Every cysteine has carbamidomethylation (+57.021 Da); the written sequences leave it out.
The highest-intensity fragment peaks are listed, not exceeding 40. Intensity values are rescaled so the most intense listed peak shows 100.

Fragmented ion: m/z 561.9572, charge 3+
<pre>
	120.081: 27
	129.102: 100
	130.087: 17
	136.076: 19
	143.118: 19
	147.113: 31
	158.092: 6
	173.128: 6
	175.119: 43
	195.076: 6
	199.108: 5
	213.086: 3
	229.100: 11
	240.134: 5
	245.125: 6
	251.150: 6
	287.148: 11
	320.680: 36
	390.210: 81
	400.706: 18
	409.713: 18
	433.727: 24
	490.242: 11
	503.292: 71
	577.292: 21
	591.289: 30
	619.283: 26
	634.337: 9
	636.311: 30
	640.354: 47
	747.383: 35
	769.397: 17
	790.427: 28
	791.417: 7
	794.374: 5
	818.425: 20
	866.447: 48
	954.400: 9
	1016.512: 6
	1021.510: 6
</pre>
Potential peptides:
* FRGEEKAPEHLGASR (99%)
PTMs: none | Theoretical neutral mass: 1682.8489 Da | Precursor error: +0.5 ppm | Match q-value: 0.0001 | Protein's organism: Arabidopsis thaliana | Neutral mass: 1682.850 Da
Assigned peaks:
mz,ion
120.081,imm(F)
158.092,y1-NH3
175.119,y1
245.125,y2-NH3
251.150,int. HL
287.148,b2-NH3
320.680,y6^2
390.210,y4
400.706,b7-H2O^2
409.713,b7^2
433.727,y8^2
490.242,b4
503.292,y5
591.289,b10^2
619.283,b5
640.354,y6
747.383,b6
769.397,y7
790.427,a7
818.425,b7
866.447,y8

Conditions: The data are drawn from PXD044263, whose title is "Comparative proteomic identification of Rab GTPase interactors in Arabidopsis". The biological source of the sample is Arabidopsis thaliana. Experimental condition: strain: Col-0; material: roots; treatment: naphthyl acetic acid; dose: 5 µM; time: 3 days after treatment (17 days growth); medium: 0.3x Murashige and Skoog, 1% sucrose, liquid; extract: anti-GFP co-immunoprecipitation of crosslinked microsomes. Cleaved with trypsin. Instrument used: Q Exactive.